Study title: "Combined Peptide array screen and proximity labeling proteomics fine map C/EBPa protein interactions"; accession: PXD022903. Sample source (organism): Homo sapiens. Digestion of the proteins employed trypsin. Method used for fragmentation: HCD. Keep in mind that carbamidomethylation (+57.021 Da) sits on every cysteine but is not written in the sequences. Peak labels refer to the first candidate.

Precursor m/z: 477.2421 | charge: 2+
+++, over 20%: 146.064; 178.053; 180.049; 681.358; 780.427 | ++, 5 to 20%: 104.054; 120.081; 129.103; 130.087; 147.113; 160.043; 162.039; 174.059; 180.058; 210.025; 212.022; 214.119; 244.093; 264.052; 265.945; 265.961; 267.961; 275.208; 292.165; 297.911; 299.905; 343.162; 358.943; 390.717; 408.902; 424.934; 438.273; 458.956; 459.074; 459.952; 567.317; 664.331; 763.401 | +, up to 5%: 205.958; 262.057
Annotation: y1 (147.113); y2 (275.208); y3 (438.273); y4 (567.317); y5 (681.358); y6 (780.427); y6 2+ (390.717); b1 (174.059); y1-H2O (129.103); y1-NH3 (130.087); y5-NH3 (664.331); y6-NH3 (763.401); a1 (146.064); int. VNE (343.162); imm. M (104.054)
Top candidate: (ac)-MVNEYKK (99%)
Error: +0.9 ppm
Matched intensity: 37%
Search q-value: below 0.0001
From protein: Myeloid cell nuclear differentiation antigen (MNDA, P41218)
Position in protein: 1-7
Order not shown by the fragments: none